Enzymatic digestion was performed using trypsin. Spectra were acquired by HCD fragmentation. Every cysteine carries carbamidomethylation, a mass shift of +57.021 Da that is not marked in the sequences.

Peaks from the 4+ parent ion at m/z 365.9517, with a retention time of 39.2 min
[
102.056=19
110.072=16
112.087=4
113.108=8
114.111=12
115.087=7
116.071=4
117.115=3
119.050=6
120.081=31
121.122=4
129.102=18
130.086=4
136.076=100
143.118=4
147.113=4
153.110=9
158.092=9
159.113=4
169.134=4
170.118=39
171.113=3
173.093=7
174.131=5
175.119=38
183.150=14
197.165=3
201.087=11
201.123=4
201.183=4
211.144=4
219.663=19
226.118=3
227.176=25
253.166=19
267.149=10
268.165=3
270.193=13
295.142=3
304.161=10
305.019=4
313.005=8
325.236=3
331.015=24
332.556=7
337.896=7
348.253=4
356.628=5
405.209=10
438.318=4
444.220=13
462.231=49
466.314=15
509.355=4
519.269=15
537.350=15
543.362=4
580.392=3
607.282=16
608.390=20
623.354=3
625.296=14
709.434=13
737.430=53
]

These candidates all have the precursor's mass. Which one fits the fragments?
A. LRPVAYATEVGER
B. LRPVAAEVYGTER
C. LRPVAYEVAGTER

B

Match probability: 99%
Peak annotations: imm(E) = 102.06 | imm(R-NH3) = 112.09 | imm(Y) = 136.08 | int. VA-CO = 143.12 | y1-NH3 = 158.09 | int. VA = 171.11 | int. AE-CO = 173.09 | y1 = 175.12 | int. AE = 201.09 | b2-NH3 = 253.17 | int. PVA = 268.17 | b2 = 270.19 | y2 = 304.16 | y3 = 405.21 | a4 = 438.32 | y4-H2O = 444.22 | y4 = 462.23 | b4 = 466.31 | a5 = 509.36 | b5 = 537.35 | a6 = 580.39 | y5-H2O = 607.28 | b6 = 608.39 | y5 = 625.30 | a7 = 709.43 | b7 = 737.43